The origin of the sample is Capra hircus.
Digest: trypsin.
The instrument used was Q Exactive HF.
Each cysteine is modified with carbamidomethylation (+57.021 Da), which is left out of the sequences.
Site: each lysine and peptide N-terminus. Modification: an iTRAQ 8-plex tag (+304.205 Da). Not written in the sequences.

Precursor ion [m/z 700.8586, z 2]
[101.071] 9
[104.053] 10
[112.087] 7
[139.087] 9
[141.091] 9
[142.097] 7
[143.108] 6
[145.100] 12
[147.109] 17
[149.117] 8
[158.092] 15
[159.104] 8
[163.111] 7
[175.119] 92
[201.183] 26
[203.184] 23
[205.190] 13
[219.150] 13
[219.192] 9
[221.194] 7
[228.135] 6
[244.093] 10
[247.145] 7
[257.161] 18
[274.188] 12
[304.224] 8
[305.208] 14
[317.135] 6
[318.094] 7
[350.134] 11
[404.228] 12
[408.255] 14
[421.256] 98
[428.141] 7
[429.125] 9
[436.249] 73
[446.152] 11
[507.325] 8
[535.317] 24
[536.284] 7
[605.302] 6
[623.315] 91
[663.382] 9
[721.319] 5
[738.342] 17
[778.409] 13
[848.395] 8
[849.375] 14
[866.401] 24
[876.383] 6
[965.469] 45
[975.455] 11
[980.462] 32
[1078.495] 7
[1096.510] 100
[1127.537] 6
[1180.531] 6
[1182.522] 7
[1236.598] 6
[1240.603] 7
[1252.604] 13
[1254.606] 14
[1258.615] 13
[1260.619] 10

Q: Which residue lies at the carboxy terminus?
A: Arginine [R].

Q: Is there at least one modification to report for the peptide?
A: No.

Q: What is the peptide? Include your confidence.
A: MVQDSDFVR [confident, 99%]

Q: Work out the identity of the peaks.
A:
421.26 → y3
175.12 → y1
623.32 → y5
436.25 → b1
965.47 → y8
980.46 → b6
535.32 → b2
866.40 → y7
257.16 → y2-NH3
738.34 → y6
158.09 → y1-NH3
408.26 → a1
849.38 → y7-NH3
219.15 → int. FV-CO
778.41 → b4
404.23 → y3-NH3
274.19 → y2
350.13 → int. SDF
446.15 → int. QDSD
104.05 → imm M
244.09 → int. QD
663.38 → b3
101.07 → imm Q
507.33 → a2
848.40 → y7-H2O
318.09 → int. DSD
536.28 → y4
247.15 → int. FV
112.09 → imm R-NH3
228.14 → int. VQ
605.30 → y5-H2O
1127.54 → b7
721.32 → y6-NH3